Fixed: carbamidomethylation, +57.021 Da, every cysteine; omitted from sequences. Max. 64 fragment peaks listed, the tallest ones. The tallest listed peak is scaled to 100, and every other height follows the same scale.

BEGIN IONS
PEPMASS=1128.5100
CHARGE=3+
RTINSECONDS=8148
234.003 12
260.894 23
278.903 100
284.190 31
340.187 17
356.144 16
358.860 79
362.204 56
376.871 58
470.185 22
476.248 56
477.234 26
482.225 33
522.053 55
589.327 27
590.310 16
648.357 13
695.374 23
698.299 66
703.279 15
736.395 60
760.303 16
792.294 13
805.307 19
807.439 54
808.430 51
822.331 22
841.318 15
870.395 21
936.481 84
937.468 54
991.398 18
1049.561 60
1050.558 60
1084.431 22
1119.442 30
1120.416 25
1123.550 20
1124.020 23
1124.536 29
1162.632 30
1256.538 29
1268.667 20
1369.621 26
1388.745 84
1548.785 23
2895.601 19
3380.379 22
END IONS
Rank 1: GFTDADNTWEPEENLDCPELIEAFLNSQK at M+1
Certainty: 85%
Calculated mass: 3381.4983 Da | Explained intensity: 54% | Protein's organism: Homo sapiens | Neutral mass: 3382.508 Da (M+1 peak)
What each peak is: 340.187 is PEL internal; 356.144 is EPE internal; 362.204 is y3; 470.185 is PEEN internal; 476.248 is y4; 589.327 is y5; 698.299 is PEENLD internal; 703.279 is b7-H2O; 736.395 is y6; 805.307 is b8-NH3; 807.439 is y7; 822.331 is b8; 936.481 is y8; 937.468 is y16-NH3++; 991.398 is b9-NH3; 1049.561 is y9; 1050.558 is y9 iso1; 1119.442 is b10-H2O; 1120.416 is b10-NH3; 1123.550 is y19++; 1162.632 is y10; 1388.745 is y12; 1548.785 is y13

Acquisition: Biological source: Homo sapiens. Cultured erythroid cells from cord blood progenitors sampled over days of differentiation; protein digestion with strong cation exchange fractionation into 4 fractions; LC-MS/MS on Q Exactive, label-free quantification. The sample: material: cord blood-derived erythroid cells; fraction: SCX fraction 2; method: Q Exactive, label-free. Enzyme used for proteolysis: trypsin. Ion dissociation was performed by HCD.